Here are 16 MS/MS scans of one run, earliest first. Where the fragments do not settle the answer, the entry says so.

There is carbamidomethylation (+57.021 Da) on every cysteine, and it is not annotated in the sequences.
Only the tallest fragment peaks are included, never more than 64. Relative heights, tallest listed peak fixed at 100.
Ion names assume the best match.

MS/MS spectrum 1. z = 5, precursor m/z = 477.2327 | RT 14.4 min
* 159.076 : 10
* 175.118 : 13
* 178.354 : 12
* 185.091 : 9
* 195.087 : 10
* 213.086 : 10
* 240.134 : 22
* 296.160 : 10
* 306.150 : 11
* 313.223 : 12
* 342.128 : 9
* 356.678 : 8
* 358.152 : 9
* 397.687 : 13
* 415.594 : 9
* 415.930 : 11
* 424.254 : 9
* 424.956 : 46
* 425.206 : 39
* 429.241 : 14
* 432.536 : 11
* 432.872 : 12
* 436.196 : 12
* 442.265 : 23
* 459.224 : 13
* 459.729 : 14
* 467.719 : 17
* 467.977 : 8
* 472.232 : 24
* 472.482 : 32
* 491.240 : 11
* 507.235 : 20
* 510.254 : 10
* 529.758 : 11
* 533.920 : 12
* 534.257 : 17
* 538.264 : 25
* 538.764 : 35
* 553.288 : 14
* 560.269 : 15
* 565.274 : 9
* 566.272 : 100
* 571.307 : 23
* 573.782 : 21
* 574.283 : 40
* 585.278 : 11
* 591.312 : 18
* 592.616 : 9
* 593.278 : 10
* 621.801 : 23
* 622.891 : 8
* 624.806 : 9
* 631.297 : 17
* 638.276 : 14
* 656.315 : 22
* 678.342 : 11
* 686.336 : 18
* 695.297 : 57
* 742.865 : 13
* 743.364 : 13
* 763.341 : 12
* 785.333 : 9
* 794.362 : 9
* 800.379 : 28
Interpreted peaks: nothing assigned
Suggested sequence: unknown

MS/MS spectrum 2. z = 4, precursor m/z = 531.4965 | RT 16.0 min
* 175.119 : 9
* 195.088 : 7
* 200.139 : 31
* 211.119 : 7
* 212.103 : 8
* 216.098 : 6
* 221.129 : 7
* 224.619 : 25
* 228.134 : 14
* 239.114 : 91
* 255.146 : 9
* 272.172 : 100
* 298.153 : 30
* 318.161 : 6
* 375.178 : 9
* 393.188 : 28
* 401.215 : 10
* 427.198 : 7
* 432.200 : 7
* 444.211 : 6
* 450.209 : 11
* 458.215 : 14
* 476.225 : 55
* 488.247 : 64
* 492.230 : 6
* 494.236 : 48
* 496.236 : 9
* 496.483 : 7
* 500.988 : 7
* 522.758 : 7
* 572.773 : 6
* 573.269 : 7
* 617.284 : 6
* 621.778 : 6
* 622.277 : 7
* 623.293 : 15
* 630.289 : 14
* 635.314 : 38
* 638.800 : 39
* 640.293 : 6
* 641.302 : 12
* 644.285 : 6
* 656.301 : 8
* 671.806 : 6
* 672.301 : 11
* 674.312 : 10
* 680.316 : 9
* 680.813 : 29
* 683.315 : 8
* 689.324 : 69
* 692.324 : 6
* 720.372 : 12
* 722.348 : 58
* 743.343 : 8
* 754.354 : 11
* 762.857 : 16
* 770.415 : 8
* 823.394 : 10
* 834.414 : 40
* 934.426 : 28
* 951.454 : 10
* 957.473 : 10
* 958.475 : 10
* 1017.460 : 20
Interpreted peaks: nothing assigned
Suggested sequence: no confident match

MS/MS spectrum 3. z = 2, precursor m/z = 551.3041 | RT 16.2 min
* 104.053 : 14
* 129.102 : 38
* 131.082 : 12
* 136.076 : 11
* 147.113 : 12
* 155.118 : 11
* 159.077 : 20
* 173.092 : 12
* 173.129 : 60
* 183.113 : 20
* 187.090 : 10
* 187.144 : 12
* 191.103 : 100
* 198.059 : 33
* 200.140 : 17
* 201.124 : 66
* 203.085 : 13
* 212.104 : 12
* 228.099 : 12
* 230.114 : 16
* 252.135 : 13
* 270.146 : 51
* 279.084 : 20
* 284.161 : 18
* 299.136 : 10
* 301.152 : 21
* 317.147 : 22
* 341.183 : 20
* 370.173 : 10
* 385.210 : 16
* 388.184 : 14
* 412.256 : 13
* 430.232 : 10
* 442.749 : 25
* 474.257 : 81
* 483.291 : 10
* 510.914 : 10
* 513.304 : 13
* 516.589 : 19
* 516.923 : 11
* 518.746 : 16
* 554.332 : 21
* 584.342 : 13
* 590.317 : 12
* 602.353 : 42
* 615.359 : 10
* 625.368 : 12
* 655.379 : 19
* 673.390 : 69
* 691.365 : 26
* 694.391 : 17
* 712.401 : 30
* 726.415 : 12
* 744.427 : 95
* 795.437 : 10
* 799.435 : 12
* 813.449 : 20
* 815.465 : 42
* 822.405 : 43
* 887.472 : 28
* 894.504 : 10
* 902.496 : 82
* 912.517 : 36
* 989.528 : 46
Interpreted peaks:
187.144: a2
284.161: b3-H2O
341.183: b4-H2O
615.359: y6
887.472: y9
Suggested sequence: ITSGQLNAAAR
Estimated confidence: 50%
Other contenders: none close
Probably co-isolated: LSSAAAKPSVTA [z=2] - y2 191.103, b2 201.124, b5 430.232, y5 474.257, y6 602.353, y7 673.390, b8 726.415, y8 744.427, b9 813.449, y9 815.465, y10 902.496, b10 912.517, y11 989.528

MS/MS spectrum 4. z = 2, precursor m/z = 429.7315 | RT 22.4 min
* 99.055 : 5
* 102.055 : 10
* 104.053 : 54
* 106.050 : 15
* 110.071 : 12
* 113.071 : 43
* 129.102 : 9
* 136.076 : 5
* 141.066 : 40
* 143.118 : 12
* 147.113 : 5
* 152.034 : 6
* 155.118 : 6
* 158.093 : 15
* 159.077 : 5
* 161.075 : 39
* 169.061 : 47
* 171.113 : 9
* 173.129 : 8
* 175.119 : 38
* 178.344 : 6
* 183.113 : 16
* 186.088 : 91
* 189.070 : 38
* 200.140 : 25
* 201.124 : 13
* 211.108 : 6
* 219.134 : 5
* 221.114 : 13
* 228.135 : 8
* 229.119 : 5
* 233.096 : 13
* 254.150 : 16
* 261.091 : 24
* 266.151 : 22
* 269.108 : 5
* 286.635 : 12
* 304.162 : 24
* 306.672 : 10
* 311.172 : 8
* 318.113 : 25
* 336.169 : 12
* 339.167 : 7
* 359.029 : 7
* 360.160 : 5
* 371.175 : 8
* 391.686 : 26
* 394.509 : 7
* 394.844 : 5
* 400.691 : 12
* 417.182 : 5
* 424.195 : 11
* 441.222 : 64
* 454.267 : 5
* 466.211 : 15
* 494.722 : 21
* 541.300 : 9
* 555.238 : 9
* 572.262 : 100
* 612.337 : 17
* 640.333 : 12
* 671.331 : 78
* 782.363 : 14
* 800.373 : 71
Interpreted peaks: nothing assigned
Suggested sequence: unknown

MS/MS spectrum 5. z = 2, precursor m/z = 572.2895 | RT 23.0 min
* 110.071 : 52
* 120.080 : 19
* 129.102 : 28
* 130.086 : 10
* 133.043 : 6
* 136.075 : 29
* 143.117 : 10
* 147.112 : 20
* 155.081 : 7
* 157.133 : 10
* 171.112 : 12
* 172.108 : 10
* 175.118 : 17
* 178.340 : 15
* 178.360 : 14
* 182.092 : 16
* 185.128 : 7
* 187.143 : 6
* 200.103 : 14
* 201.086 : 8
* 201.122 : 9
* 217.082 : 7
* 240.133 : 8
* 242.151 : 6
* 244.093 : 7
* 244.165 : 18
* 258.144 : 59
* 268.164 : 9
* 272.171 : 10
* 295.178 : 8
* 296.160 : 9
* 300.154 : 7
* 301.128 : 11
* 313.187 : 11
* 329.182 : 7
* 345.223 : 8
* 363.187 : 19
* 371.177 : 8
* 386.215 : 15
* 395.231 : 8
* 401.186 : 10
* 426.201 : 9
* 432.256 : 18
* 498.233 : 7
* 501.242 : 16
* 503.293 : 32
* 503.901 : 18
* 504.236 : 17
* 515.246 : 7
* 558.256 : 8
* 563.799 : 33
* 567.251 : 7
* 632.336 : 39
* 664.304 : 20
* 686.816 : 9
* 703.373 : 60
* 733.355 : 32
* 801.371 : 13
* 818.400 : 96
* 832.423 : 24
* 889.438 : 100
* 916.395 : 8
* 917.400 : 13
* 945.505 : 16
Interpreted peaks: nothing assigned
Suggested sequence: unassigned

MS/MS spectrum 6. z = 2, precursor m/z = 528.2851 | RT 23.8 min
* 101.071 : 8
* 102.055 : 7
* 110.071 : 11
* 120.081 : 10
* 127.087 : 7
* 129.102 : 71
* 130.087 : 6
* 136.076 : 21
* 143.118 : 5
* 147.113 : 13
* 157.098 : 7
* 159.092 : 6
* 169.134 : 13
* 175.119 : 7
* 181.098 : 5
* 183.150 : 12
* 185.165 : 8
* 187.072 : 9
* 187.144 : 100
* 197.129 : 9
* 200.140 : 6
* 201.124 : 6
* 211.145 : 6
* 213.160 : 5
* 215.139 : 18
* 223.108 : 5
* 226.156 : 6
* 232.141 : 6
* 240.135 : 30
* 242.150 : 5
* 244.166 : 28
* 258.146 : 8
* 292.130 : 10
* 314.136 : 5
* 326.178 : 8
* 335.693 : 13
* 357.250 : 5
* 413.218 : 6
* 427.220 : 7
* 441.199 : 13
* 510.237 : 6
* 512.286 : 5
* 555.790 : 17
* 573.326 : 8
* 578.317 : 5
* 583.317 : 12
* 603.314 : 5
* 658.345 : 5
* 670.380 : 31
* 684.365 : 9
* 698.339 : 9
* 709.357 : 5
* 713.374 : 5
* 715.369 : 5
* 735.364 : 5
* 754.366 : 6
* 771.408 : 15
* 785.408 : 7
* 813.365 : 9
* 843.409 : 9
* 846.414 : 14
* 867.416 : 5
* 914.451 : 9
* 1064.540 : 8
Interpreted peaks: nothing assigned
Suggested sequence: no peptide assigned
A peptide near this m/z would explain some peaks: TIEKPVEDPSELPK [z=3] - y1 147.113, b2 215.139, y2 244.166, y3 357.250, y5 573.326, y6 670.380, y7 785.408, y8 914.451

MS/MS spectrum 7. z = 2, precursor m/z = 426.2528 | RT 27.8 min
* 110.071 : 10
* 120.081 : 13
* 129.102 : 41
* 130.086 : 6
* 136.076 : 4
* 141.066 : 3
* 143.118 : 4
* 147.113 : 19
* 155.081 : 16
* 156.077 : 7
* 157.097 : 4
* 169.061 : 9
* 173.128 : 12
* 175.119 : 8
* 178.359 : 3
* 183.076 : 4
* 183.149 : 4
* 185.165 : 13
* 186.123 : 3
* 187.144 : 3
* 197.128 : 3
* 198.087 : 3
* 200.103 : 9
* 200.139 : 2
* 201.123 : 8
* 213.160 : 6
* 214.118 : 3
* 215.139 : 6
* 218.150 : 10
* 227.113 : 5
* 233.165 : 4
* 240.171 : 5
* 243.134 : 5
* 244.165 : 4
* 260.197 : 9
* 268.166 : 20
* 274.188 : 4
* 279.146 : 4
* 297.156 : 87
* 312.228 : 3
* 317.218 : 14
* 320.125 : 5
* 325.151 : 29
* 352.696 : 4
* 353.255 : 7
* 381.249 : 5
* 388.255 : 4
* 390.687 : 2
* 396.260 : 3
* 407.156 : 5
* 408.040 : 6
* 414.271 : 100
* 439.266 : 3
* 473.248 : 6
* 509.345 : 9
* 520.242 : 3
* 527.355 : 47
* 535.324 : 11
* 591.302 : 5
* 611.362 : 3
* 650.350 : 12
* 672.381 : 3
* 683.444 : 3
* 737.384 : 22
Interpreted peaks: nothing assigned
Suggested sequence: none found

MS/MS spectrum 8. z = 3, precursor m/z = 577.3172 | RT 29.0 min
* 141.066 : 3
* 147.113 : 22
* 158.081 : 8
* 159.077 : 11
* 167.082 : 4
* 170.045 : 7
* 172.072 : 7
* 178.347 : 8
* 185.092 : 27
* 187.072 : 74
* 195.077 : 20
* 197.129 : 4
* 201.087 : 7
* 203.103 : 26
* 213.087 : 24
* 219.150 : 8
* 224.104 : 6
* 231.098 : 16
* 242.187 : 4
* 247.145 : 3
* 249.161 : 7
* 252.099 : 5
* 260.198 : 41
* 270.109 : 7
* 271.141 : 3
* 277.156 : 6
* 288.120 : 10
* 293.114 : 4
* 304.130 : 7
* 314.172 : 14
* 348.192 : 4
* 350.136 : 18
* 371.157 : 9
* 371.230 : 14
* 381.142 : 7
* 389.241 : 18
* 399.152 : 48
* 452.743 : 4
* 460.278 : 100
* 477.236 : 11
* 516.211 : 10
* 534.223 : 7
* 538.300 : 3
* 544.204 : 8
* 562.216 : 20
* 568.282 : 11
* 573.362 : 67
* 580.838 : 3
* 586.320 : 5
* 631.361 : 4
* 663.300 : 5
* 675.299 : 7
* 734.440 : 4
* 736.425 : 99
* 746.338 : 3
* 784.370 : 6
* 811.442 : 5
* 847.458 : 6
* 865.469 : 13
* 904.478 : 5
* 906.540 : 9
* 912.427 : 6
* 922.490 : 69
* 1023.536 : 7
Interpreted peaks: nothing assigned
Suggested sequence: no confident match
A peptide near this m/z would explain some peaks: ETGEYIAELK [z=2] - y1 147.113, b2 231.098, y2 260.198, b3 288.120, y3 389.241, y4 460.278, y5 573.362, y6 736.425, y7 865.469, y8 922.490, y9 1023.536

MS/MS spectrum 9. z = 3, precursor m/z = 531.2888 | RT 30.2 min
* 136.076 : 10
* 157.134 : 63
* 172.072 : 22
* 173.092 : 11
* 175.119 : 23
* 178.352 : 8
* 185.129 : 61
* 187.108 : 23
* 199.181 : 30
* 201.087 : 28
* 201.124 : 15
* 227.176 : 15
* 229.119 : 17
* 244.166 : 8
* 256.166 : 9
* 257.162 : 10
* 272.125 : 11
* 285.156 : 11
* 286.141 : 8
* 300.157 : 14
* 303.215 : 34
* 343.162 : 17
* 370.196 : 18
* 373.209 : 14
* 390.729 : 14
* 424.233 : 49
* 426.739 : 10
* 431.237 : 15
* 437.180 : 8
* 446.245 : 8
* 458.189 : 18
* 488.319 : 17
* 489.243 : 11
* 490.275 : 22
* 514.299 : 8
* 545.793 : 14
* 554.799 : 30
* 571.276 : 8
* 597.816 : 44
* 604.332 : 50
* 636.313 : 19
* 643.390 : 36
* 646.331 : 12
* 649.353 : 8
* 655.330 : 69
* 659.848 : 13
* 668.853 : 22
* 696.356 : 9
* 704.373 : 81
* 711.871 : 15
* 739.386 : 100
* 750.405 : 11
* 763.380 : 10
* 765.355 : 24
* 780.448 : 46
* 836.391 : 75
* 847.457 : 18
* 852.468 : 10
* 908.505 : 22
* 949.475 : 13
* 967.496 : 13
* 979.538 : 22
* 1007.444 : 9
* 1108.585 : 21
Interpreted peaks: nothing assigned
Suggested sequence: unidentified
A peptide near this m/z would explain some peaks: LLAEFENAR [z=2] - y1 175.119, b2 227.176, y4 489.243, y5 636.313, y6 765.355, y7 836.391, y8 949.475

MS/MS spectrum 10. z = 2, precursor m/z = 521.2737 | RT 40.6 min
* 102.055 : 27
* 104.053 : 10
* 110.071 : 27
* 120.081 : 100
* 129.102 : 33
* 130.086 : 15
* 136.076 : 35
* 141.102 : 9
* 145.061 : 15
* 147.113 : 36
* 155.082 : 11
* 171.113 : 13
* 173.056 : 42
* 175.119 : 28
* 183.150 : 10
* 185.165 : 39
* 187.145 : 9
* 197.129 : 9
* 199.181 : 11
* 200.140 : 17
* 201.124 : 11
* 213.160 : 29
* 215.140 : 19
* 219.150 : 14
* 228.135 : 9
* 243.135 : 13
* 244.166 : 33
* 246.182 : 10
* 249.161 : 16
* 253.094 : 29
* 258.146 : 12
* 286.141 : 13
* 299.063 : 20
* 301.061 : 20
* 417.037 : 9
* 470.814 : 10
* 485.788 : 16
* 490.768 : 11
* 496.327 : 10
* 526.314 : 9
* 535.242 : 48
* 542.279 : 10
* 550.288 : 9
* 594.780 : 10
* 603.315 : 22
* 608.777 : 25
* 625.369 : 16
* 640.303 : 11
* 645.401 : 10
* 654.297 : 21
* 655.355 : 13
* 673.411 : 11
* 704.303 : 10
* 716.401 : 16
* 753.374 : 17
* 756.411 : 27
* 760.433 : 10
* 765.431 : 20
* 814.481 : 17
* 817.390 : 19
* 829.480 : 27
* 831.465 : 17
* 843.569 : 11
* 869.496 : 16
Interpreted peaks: nothing assigned
Suggested sequence: unassigned

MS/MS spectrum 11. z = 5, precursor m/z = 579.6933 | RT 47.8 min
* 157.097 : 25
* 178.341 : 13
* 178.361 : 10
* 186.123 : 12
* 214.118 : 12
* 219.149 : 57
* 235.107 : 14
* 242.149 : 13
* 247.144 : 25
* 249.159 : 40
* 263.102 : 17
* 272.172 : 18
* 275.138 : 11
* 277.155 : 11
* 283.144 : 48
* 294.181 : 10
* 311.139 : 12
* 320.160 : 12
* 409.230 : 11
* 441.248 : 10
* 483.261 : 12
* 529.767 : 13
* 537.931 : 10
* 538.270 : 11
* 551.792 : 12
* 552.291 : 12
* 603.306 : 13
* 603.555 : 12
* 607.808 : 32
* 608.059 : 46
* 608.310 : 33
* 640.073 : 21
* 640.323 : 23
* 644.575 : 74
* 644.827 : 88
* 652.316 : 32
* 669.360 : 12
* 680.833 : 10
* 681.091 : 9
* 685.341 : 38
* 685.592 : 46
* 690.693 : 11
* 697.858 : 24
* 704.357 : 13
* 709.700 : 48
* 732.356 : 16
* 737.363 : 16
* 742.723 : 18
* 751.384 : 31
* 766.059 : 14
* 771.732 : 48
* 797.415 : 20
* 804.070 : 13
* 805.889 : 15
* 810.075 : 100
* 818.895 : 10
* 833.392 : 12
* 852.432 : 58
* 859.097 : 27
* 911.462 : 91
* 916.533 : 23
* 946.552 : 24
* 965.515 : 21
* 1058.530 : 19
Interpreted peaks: nothing assigned
Suggested sequence: none found

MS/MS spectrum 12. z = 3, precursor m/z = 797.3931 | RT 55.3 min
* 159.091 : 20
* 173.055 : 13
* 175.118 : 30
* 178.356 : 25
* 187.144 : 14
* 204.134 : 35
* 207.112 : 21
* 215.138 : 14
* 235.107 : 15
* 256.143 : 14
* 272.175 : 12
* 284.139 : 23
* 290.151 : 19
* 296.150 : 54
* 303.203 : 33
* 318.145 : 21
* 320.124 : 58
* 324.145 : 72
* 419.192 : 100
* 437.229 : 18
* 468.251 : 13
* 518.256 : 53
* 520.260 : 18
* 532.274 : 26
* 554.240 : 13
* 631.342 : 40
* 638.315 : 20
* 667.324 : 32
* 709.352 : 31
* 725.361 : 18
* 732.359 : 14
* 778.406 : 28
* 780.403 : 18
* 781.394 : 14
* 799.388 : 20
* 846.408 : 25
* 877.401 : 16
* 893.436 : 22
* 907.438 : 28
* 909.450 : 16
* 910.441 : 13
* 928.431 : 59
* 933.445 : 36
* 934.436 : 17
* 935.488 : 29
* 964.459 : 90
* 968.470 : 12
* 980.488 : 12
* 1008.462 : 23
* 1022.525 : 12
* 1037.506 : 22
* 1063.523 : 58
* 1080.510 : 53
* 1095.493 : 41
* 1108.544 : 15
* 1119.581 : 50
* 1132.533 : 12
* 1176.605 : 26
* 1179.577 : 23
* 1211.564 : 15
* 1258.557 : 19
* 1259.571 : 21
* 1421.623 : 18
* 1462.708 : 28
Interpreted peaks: nothing assigned
Suggested sequence: unknown

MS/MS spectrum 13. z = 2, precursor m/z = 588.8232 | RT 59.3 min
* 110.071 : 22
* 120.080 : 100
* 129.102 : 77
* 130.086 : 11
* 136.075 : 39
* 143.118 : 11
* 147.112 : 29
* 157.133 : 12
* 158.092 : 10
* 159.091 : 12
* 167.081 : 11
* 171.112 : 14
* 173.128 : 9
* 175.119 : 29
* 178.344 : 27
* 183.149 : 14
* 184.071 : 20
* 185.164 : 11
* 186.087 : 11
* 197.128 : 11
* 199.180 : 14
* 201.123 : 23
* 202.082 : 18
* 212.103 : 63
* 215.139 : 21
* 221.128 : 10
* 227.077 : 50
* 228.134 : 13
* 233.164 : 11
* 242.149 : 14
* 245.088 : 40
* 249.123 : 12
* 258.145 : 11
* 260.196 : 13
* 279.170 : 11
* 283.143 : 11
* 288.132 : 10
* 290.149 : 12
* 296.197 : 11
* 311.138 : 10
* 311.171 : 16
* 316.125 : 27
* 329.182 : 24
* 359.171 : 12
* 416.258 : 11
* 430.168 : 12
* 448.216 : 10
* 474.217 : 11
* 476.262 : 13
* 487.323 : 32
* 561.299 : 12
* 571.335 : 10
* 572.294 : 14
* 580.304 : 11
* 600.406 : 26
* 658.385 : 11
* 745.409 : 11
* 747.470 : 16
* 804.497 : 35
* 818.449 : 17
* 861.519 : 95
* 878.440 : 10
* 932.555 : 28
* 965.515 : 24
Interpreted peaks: nothing assigned
Suggested sequence: no reliable match

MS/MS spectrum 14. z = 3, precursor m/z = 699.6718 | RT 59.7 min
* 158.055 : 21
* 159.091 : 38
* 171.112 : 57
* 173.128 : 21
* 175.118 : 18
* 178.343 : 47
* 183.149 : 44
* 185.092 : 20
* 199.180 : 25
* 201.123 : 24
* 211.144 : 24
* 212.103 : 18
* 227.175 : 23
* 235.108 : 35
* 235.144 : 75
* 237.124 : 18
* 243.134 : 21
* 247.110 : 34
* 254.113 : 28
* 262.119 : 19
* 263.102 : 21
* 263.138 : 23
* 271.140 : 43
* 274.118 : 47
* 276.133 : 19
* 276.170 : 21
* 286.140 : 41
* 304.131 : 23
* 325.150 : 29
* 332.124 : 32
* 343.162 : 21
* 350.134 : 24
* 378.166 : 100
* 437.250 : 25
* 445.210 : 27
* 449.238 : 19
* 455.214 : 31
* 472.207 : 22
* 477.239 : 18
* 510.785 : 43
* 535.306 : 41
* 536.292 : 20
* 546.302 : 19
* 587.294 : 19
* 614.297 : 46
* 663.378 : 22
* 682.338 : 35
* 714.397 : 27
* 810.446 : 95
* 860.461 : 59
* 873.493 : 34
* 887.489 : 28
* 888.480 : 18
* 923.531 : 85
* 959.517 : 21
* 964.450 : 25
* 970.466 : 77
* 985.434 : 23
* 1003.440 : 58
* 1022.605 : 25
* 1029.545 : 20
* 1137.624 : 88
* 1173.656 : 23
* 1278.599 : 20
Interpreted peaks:
159.091: imm W
171.112: b2
243.134: y2-H2O
286.140: b3
985.434: y8-H2O
1003.440: y8
1278.599: y10
Suggested sequence: GIDFSLWFKPEDYHTEL
Estimated confidence: 90%
Other contenders: none close
Elemental formula: C100H137N21O29
Probably co-isolated: VYDVIFQFIQK [z=2] - b2 263.138, b3 378.166, y5 663.378, y6 810.446, y7 923.531, y8 1022.605, y9 1137.624

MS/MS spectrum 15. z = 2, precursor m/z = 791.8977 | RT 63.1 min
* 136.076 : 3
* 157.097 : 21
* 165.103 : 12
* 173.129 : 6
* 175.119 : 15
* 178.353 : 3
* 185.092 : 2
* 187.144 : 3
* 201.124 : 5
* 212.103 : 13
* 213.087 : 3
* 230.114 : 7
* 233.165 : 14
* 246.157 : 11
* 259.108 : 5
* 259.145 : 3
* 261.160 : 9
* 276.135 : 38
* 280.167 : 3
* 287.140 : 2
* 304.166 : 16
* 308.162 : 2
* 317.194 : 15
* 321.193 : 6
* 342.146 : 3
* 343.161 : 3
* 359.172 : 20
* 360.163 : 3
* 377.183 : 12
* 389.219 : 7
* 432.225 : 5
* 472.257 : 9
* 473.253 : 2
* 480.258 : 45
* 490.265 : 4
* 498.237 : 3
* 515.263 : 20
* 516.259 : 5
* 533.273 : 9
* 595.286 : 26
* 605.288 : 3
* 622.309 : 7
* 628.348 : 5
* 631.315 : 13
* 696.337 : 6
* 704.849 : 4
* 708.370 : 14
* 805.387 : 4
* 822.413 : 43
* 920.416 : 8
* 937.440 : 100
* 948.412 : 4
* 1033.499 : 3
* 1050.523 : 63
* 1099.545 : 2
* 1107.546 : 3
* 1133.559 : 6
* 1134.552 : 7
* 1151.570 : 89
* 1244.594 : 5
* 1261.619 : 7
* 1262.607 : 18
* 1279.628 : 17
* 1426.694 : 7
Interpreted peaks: nothing assigned
Suggested sequence: no reliable match

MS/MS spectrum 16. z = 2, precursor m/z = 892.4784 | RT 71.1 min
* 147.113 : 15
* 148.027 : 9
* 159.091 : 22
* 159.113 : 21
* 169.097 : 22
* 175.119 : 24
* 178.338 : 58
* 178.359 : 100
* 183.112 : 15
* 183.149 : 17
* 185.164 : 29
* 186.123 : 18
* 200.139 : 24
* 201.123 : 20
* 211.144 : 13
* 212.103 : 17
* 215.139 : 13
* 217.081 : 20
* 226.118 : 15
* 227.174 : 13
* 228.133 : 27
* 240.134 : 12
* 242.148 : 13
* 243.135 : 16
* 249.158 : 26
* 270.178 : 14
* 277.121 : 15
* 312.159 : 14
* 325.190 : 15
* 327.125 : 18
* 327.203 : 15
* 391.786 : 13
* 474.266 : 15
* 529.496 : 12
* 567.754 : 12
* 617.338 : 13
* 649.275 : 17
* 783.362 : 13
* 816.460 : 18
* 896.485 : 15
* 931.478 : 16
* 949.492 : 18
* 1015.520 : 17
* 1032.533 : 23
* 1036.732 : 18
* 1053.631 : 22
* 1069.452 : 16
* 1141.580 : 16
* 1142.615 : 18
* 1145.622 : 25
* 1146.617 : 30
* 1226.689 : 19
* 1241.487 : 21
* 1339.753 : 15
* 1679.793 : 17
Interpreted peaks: nothing assigned
Suggested sequence: no confident match

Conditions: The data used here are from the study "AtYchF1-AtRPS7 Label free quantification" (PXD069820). Species: Arabidopsis thaliana. Label-free proteomics of Arabidopsis seedlings overexpressing AtYchF1 or AtRPS7 in their respective knockdown mutant backgrounds. Lines expressing interaction-deficient mutant forms are included to assess the functional significance of the YchF1–RPS7 interaction, with Columbia wild type as a control. Total protein from 11-day-old whole seedlings, chloroform-methanol precipitation, urea lysis, DTT/iodoacetamide, overnight tryptic digestion, C18 desalting; label-free LC-MS/MS on an Orbitrap Fusion Lumos. Sample conditions: material: whole seedlings; time: 11 days old. The protease used was trypsin. Instrument = Orbitrap Fusion Lumos; fragmentation = HCD.